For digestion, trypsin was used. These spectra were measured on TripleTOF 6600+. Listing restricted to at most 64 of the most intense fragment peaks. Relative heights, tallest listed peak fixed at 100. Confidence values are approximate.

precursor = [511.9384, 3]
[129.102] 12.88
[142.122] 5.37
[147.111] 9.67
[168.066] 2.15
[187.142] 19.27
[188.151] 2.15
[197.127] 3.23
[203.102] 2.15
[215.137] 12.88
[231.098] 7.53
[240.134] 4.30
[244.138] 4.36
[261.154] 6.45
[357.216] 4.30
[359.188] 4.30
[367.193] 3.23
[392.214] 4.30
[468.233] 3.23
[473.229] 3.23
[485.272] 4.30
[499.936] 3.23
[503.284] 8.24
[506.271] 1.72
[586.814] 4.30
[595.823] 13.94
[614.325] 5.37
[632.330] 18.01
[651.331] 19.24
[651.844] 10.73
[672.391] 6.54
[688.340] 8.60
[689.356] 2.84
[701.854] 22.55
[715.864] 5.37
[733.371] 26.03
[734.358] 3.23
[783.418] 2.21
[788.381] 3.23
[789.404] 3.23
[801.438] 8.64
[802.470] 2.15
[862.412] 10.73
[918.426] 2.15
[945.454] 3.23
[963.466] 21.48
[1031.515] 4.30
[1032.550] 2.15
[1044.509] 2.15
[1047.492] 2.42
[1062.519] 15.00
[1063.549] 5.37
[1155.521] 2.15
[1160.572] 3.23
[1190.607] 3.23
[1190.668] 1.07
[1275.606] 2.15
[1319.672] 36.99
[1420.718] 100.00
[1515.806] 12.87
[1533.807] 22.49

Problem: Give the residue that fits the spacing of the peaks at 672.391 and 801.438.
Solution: Between the peaks lies a gap of 129.047, matching glutamate (E), for which the residue mass is 129.043.

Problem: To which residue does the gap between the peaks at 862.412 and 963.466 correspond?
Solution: Gap 101.054: threonine (T), residue mass 101.048.

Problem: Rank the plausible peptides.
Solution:
1) ITEKVTETEELNK, probability 0.99

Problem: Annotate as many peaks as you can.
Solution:
147.111  y1+
261.154  y2+
503.284  y4+
632.330  y5+
733.371  y6+
367.193  y6++
862.412  y7+
963.466  y8+
1062.519  y9+
1190.607  y10+
595.823  y10++
1319.672  y11+
1420.718  y12+
215.137  b2+
672.391  b6+
801.438  b7+
1031.515  b9+
1160.572  b10+
129.102  y1-H2O+
357.216  y3-NH3+
485.272  y4-H2O+
614.325  y5-H2O+
945.454  y8-H2O+
473.229  y8-H2O++
1044.509  y9-H2O+
586.814  y10-H2O++
651.331  y11-H2O++
701.854  y12-H2O++
197.127  b2-H2O+
783.418  b7-H2O+
392.214  b7-H2O++
187.142  a2+
506.271  prec-NH3+++
1533.807  prec+
203.102  internal TE-CO
231.098  internal TE

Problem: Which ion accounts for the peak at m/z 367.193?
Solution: The ion y6++ accounts for m/z 367.193: the last 6 residues (TEELNK), charge 2+.

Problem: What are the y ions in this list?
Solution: y1, y2, y4, y5, y6, y7, y8, y9, y10, y11 and y12.